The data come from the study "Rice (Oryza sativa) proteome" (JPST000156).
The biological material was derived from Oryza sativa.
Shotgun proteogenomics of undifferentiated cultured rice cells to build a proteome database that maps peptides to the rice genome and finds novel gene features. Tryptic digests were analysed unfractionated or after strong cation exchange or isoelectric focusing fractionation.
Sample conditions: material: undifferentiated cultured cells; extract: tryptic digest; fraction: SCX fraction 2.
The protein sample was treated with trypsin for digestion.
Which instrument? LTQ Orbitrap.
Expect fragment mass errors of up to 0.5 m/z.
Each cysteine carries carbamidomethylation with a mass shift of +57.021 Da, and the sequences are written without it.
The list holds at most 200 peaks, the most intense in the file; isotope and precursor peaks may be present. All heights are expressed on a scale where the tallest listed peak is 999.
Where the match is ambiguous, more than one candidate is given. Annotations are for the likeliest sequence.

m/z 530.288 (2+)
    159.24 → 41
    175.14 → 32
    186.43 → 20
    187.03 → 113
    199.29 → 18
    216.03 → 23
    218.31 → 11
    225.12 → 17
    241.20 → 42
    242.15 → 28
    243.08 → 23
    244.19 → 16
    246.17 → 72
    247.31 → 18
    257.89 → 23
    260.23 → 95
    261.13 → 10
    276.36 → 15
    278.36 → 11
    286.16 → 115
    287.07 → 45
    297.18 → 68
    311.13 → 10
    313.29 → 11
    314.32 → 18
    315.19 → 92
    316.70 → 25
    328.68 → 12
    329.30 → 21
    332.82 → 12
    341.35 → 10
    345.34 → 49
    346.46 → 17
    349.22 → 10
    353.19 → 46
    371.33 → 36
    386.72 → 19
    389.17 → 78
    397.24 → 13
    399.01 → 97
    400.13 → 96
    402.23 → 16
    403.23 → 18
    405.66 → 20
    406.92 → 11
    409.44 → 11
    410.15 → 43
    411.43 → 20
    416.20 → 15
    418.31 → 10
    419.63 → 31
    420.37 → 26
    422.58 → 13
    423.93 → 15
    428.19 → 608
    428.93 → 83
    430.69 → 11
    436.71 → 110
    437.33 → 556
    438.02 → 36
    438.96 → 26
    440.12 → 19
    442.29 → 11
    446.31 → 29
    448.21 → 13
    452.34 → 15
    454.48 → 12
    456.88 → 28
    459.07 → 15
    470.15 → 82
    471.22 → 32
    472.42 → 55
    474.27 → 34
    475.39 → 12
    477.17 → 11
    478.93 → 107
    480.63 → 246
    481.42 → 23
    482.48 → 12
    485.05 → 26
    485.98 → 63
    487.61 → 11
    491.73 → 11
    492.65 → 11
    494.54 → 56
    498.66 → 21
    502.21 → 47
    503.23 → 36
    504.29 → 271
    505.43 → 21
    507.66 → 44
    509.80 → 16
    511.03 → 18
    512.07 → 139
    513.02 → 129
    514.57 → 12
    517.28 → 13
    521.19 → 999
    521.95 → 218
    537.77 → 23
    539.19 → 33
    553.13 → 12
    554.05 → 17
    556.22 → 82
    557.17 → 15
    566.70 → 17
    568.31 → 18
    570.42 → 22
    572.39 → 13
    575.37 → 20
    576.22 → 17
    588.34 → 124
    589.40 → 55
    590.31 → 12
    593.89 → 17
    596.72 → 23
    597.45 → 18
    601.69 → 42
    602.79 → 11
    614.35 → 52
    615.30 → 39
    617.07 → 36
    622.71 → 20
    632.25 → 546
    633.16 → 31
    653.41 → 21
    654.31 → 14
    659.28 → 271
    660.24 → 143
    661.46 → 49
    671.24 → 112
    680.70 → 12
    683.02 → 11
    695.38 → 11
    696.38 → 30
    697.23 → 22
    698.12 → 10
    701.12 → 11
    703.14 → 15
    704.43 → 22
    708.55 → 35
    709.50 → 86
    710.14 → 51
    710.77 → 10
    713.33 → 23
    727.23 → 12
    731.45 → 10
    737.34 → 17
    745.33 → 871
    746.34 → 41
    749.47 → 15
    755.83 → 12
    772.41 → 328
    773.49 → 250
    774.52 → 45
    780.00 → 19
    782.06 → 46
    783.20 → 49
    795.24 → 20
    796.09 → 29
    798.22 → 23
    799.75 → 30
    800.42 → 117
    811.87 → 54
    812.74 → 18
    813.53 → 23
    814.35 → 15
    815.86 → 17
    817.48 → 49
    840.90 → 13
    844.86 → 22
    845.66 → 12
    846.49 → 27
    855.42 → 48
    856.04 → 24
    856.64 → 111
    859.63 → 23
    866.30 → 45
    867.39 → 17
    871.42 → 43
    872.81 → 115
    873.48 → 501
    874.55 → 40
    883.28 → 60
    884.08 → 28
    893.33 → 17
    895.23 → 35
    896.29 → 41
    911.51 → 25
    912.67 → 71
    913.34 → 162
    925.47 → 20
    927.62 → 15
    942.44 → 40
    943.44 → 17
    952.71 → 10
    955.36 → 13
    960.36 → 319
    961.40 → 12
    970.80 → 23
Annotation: precursor-H2O++ 521.19 | y(6) 745.33 | b(4) 428.19 | y(7)++ 437.33 | y(5) 632.25 | y(7) 873.48 | y(8) 960.36 | y(4) 504.29 | y(8)++ 480.63 | b(8) 913.34 | b(7) 800.42 | b(2) 187.03 | b(6) 671.24 | y(2) 260.23 | b(3) 315.19 | b(5) 556.22 | y(3) 389.17 | b(3)-H2O 297.18 | y(7)-H2O 855.42 | b(4)-H2O 410.15 | y(6) 13C 746.34 | y(7) 13C 874.55 | y(8)-H2O 942.44 | b(5)-NH3 539.19 | y(5) 13C 633.16 | y(4) 13C 505.43 | y(8)-H2O 13C 943.44 | b(5) 13C 557.17 | y(8) 13C 961.40
Candidates:
1. VSQLQDELK | 99%
Mods: none
Theoretical neutral mass: 1058.5608 Da
Backbone bonds with an ion: 8 of 8
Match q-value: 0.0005
Order not shown by the fragments: none